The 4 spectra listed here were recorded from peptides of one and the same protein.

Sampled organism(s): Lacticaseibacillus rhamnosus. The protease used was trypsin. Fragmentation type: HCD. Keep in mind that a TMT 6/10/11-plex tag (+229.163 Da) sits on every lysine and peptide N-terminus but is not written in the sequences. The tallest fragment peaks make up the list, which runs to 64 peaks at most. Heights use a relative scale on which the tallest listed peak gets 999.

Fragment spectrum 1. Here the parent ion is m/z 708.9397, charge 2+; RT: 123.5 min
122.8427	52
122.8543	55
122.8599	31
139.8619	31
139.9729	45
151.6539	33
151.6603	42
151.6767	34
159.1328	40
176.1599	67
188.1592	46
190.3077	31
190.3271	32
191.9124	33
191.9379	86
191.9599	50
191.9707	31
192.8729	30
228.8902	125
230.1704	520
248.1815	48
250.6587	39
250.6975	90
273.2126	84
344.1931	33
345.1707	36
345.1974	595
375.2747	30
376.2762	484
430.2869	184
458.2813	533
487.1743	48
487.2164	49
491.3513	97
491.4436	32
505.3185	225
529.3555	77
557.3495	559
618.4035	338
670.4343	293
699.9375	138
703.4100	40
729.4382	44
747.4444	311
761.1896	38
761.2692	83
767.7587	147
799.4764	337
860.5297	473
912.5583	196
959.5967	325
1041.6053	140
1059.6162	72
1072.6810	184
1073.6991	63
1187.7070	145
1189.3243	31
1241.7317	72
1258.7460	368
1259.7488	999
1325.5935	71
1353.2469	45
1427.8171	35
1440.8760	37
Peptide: DIVLELEK (very high, 99%)
Fragment matches:
ion	m/z
whole tag	230.1704
b1	345.1974
y1	376.2762
a2	430.2869
b2	458.2813
y2	505.3185
a3	529.3555
b3	557.3495
y3	618.4035
b4	670.4343
p-18^2	699.9375
y4-18	729.4382
y4	747.4444
b5	799.4764
y5	860.5297
b6	912.5583
y6	959.5967
b7	1041.6053
y7	1072.6810

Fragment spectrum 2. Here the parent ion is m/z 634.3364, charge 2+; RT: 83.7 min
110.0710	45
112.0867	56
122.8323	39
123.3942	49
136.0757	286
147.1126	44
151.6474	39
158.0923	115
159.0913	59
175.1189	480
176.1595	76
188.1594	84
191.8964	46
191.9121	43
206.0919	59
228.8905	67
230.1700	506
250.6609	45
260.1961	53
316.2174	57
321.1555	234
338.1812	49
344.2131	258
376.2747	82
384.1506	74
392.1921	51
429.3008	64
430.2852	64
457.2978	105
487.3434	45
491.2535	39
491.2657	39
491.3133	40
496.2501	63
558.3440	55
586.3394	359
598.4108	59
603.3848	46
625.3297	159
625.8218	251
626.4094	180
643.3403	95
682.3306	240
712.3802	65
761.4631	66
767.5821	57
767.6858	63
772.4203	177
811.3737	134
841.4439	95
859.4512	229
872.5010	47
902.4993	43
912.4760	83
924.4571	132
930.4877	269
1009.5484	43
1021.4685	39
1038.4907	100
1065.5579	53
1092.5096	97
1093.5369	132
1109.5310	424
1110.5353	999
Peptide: NLEWSAYR (very high, 99%)
Fragment matches:
ion	m/z
imm(R-17)	112.0867
imm(Y)	136.0757
y1-17	158.0923
imm(W)	159.0913
y1	175.1189
whole tag	230.1700
a1	316.2174
y2-17	321.1555
y2	338.1812
b1	344.2131
y3-17	392.1921
a2	429.3008
b2	457.2978
y4	496.2501
a3	558.3440
b3	586.3394
p-18^2	625.3297
p-17^2	625.8218
y5	682.3306
b4	772.4203
y6	811.3737
b5-18	841.4439
b5	859.4512
a6	902.4993
b6-18	912.4760
y7	924.4571
b6	930.4877

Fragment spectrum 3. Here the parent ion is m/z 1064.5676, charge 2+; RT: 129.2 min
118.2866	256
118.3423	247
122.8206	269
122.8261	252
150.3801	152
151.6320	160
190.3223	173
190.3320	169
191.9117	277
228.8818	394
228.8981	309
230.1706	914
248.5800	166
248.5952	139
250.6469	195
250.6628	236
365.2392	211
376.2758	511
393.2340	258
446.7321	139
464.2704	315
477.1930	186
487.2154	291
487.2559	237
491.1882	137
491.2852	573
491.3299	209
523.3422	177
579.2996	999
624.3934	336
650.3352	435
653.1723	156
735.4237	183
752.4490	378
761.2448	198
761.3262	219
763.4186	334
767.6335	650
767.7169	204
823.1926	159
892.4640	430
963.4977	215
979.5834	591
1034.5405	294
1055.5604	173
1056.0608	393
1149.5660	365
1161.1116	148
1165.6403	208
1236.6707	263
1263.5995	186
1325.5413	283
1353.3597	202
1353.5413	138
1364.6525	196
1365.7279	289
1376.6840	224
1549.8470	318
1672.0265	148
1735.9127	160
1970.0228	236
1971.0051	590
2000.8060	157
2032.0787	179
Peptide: YADALEAADNIQTFK (very high, 99%)
Fragment matches:
ion	m/z
whole tag	230.1706
a1	365.2392
y1	376.2758
b1	393.2340
b2	464.2704
y2	523.3422
b3	579.2996
y3	624.3934
b4	650.3352
y4-17	735.4237
y4	752.4490
b5	763.4186
b6	892.4640
b7	963.4977
y6	979.5834
b8	1034.5405
p-18^2	1055.5604
p-17^2	1056.0608
b9	1149.5660
y8	1165.6403
y9	1236.6707
b10	1263.5995
y10	1365.7279
b11	1376.6840
y12	1549.8470
y14	1735.9127

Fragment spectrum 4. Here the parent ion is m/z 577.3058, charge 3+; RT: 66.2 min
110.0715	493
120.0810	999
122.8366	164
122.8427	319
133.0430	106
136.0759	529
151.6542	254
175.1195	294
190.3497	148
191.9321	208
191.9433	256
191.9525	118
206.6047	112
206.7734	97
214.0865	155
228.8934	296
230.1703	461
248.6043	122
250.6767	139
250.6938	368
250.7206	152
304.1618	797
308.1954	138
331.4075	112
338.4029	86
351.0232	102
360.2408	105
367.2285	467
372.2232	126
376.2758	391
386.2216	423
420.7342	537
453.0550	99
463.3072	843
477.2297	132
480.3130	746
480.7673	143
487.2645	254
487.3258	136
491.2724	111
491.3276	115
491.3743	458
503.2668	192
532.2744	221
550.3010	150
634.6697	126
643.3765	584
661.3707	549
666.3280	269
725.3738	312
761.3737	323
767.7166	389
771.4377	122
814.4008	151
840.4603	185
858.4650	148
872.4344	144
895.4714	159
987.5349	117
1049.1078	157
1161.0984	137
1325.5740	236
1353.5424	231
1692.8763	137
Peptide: HLYQSFM[Oxidation]DSK (very high, 99%)
Fragment matches:
ion	m/z
imm(H)	110.0715
imm(F)	120.0810
imm(Y)	136.0759
whole tag	230.1703
b1	367.2285
y1	376.2758
b4^2	386.2216
b5-18^2	420.7342
y2	463.3072
b2	480.3130
b6^2	503.2668
b3	643.3765
y4-64	661.3707
y4	725.3738
b4	771.4377
b5-18	840.4603
b5	858.4650
y5	872.4344
y6-64	895.4714
b6-18	987.5349

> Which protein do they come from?
Glutamine synthetase (glnA, Q9RDW7).

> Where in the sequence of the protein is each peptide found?
DIVLELEK (173-180), YADALEAADNIQTFK (203-217), HLYQSFMDSK (414-423), NLEWSAYR (424-431).

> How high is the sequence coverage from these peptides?
Together they cover 41 out of 446 residues (9%).